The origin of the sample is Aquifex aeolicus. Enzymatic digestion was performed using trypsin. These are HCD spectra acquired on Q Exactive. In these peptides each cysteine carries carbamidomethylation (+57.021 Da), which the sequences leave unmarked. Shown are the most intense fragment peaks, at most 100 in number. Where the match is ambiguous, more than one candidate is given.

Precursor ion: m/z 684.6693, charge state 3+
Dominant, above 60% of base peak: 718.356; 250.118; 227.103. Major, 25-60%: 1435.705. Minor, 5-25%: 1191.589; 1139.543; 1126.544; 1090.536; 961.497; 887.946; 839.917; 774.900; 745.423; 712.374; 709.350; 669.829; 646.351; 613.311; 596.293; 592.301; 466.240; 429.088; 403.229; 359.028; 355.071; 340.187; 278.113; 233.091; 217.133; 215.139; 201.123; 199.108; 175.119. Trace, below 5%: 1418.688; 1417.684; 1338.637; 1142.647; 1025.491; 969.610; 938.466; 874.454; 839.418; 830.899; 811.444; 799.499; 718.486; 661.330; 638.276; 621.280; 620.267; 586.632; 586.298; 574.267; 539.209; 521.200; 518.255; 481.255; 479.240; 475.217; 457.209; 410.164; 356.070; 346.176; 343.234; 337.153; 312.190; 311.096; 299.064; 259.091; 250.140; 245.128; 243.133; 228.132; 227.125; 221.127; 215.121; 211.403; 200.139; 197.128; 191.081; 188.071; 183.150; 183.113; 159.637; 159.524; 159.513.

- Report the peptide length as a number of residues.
  17 residues long.

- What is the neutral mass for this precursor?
  By the relation M = (m/z − 1.00728) × 3, M is 2050.986 Da.

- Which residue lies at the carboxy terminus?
  Arginine (R)

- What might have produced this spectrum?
  NYPEIPFTESEVKDVER
Confidence: almost certain, 99%

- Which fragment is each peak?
  175.119 [y1], 199.108 [internal-PE-CO], 215.139 [internal-EI-CO], 217.133 [internal-PF-CO], 227.103 [internal-PE], 243.133 [internal-EI], 245.128 [internal-PF], 250.118 [a2], 278.113 [b2], 340.187 [internal-PEI], 346.176 [internal-PFT], 403.229 [y3], 475.217 [internal-PFTE], 481.255 [y8++], 518.255 [y4], 592.301 [y15+++], 596.293 [y10++], 646.351 [y5], 669.829 [y11++], 709.350 [y12-H2O++], 718.356 [y12++], 745.423 [y6], 774.900 [y13++], 830.899 [y14-NH3++], 839.418 [y14++], 839.917 [y14++ 13C], 874.454 [y7], 887.946 [y15++], 961.497 [y8], 1090.536 [y9], 1191.589 [y10], 1338.637 [y11], 1417.684 [y12-H2O], 1418.688 [y12-NH3], 1435.705 [y12]